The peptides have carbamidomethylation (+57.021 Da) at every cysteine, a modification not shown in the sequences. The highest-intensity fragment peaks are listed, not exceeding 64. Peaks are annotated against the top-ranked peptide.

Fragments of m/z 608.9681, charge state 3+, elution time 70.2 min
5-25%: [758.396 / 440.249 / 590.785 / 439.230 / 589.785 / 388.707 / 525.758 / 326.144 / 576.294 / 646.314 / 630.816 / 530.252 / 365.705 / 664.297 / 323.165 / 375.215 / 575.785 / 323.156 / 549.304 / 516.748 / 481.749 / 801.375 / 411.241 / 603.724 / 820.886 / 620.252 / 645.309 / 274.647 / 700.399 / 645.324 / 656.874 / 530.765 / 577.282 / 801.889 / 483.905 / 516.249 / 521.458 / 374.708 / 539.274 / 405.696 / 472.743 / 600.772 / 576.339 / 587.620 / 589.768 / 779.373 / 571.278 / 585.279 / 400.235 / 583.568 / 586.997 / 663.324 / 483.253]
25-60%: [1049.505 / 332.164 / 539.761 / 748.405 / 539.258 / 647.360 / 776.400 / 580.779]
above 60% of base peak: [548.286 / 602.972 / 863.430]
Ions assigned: 548.286 -> y4 | 274.647 -> y4²⁺ | 647.360 -> y5 | 748.405 -> y6 | 374.708 -> y6²⁺ | 863.430 -> y7 | 1049.505 -> y8 | 663.324 -> b6 | 332.164 -> b6²⁺ | 776.400 -> b7 | 388.707 -> b7²⁺ | 481.749 -> b8²⁺ | 539.258 -> b9²⁺ | 589.785 -> b10²⁺ | 365.705 -> y6-H2O²⁺ | 516.249 -> y8-H2O²⁺ | 516.748 -> y8-NH3²⁺ | 326.144 -> b3-H2O | 439.230 -> b4-H2O | 576.294 -> b5-H2O | 577.282 -> b5-NH3 | 645.309 -> b6-H2O | 323.156 -> b6-H2O²⁺ | 758.396 -> b7-H2O | 472.743 -> b8-H2O²⁺ | 530.252 -> b9-H2O²⁺ | 580.779 -> b10-H2O²⁺ | 630.816 -> b11-NH3²⁺ | 602.972 -> precursor-H2O³⁺ | 539.761 -> b9²⁺ iso1
Assignment: QTNLHS(-h2o)LWDTVMIER, moderate, 70% / QT(-h2o)NLHSLWDTVMIER, very weak, 15% / none of these, very weak, 15%
The fragments leave the site open.

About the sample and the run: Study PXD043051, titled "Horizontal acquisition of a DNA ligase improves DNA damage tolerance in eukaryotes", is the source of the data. Organism of origin: Adineta vaga. The sample was digested using trypsin. Instrument of acquisition: timsTOF Pro.